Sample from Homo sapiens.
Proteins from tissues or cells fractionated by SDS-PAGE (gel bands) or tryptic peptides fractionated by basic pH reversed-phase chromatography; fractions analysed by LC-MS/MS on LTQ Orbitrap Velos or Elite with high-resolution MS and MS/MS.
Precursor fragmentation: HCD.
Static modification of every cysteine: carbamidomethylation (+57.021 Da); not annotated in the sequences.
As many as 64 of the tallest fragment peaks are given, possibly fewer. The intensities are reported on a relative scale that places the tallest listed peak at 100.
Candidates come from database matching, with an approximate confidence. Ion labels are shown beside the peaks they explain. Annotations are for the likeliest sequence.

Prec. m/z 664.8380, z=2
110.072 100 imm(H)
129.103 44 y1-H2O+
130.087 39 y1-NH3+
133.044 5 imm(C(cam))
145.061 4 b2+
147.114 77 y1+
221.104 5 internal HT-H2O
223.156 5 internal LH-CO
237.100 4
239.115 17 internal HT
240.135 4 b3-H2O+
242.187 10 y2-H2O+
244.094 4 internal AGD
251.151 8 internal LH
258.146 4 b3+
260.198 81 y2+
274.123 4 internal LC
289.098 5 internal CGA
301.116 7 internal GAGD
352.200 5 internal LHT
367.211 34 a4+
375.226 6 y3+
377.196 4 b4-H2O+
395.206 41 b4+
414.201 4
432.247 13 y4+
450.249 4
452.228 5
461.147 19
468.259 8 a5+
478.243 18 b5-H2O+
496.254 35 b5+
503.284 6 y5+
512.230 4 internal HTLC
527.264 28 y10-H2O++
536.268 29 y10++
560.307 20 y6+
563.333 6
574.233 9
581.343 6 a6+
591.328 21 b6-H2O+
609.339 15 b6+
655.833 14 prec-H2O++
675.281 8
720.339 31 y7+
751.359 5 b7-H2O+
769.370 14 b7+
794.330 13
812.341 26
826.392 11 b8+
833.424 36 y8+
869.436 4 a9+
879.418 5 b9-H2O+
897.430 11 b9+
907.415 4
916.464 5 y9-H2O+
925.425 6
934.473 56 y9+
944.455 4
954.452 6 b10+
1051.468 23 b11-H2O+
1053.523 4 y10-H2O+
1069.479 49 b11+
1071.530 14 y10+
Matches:
  SGLHTLCGAGDIK - 99%
Precursor mass error: +4.5 ppm; Bonds covered: 11 of 12; Protein: Homogentisate 1,2-dioxygenase (HGD, Q93099); Protein positions: 114-126; Precursor neutral mass: 1327.661 Da; Stretches of unproven order: S1-G2